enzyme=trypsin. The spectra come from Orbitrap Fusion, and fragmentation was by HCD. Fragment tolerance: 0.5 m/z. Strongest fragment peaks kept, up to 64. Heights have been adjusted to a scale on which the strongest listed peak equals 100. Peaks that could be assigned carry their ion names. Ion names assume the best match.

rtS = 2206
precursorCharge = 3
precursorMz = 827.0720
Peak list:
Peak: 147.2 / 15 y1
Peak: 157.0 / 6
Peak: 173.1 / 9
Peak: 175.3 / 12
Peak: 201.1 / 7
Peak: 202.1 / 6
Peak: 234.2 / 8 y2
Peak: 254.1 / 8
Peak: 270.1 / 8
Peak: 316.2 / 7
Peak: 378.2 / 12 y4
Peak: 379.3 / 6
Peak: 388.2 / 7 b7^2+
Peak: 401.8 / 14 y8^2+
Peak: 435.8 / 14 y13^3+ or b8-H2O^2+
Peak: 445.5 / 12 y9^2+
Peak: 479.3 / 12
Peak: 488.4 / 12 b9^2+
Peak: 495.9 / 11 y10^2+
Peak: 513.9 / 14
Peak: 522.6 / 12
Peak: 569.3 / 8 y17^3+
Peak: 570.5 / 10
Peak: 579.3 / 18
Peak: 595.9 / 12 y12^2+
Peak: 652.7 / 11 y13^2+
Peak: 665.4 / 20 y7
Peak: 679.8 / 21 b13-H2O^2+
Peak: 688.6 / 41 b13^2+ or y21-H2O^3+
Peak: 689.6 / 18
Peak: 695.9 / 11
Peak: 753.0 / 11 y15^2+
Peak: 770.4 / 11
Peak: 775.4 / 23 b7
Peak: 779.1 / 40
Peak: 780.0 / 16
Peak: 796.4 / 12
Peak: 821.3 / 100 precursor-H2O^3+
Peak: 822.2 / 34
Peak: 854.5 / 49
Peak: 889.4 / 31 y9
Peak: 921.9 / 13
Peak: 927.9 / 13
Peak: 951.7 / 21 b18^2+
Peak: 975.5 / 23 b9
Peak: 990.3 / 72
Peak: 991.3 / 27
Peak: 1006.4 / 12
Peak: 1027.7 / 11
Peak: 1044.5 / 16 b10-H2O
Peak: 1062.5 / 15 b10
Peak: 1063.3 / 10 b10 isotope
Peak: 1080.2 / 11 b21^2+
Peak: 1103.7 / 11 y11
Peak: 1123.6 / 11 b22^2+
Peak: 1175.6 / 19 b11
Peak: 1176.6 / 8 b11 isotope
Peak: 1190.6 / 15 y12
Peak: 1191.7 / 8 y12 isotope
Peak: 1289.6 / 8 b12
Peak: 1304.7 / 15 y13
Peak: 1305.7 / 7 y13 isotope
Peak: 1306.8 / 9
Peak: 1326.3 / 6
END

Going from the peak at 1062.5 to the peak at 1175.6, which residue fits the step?
The gap amounts to 113.1; the matching residue is leucine or isoleucine (L/I) at residue mass 113.1.

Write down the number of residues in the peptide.
24 residues.

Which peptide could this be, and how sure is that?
{"RQNSSDSISSLNSITSHSSIGSSK": "99%"}